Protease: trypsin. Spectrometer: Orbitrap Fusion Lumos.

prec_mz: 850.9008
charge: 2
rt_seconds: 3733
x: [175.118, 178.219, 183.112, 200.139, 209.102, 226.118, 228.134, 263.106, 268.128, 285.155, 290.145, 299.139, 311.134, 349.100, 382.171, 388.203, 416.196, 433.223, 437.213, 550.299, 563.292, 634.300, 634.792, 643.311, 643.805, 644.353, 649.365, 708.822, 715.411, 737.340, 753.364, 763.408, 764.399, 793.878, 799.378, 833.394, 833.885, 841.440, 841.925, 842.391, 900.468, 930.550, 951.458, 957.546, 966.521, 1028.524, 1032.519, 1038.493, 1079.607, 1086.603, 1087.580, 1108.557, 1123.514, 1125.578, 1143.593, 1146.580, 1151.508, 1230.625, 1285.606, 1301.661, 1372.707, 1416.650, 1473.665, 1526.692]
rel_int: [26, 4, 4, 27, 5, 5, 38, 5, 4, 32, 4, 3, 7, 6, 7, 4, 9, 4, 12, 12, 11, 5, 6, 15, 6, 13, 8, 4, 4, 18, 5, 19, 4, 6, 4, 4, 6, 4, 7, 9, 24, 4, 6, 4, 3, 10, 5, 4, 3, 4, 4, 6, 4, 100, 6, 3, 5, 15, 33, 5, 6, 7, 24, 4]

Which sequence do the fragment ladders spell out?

A neutral mass of 1699.787 Da follows from the precursor at m/z 850.9008 with charge 2+.

y series, read from the C-terminus, beginning at water plus a proton (19.018):
y1 175.118: +156.100 = R
y2 290.145: +115.027 = D
y3 437.213: +147.068 = F
y4 550.299: +113.086 = L/I
y5 649.365: +99.066 = V
y6 763.408: +114.043 = N
y7 900.468: +137.060 = H
y8 1028.524: +128.056 = Q
y9 1125.578: +97.054 = P
y10 1285.606: +160.028 = C(+57.02)
y11 1416.650: +131.044 = M
y12 1473.665: +57.015 = G
Step from the last y ion to MH+: 227.13 = tentatively A + R, or L/I + N, or Q + V, order unknown

We read the b series from the N-terminus, starting from a proton (1.007):
b2 228.134: +227.127 = tentatively A + R, or L/I + N, or Q + V, order unknown
b3 285.155: +57.021 = G
b4 416.196: +131.041 = M
b(n) 1151.508: +735.312 = a gap that this step does not resolve
b(n) 1526.692: +375.184 = a gap that this step does not resolve
The gap from the last b ion to the whole peptide (MH+, less water) is 156.09, which corresponds to R

Partial sequence: [gap 227.127]GMC[Carbamidomethyl]PQHNVLFDR. Leu and Ile weigh the same, so both are written L.

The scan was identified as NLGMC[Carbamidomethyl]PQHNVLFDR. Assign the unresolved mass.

NL weighs 227.127, for the gap of 227.127.
Total: 1699.792 Da calculated, 1699.787 Da from the precursor.

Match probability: 99%
Assigned peaks: {"y1": 175.12, "a2": 200.14, "PQ internal": 226.12, "b2": 228.13, "b3-NH3": 268.13, "b3": 285.16, "y2": 290.15, "GMC[Carbamidomethyl] internal": 349.10, "a4": 388.20, "b4": 416.20, "y3": 437.21, "y4": 550.30, "y9²⁺": 563.29, "y10-H2O²⁺": 634.30, "y10-NH3²⁺": 634.79, "y10²⁺": 643.31, "y5": 649.37, "y11²⁺": 708.82, "y12²⁺": 737.34, "y6": 763.41, "y13²⁺": 793.88, "precursor-NH3²⁺": 842.39, "y7": 900.47, "y8": 1028.52, "y9-NH3": 1108.56, "a10": 1123.51, "y9": 1125.58, "b10": 1151.51, "y10": 1285.61, "y11": 1416.65, "y12": 1473.67, "b13": 1526.69}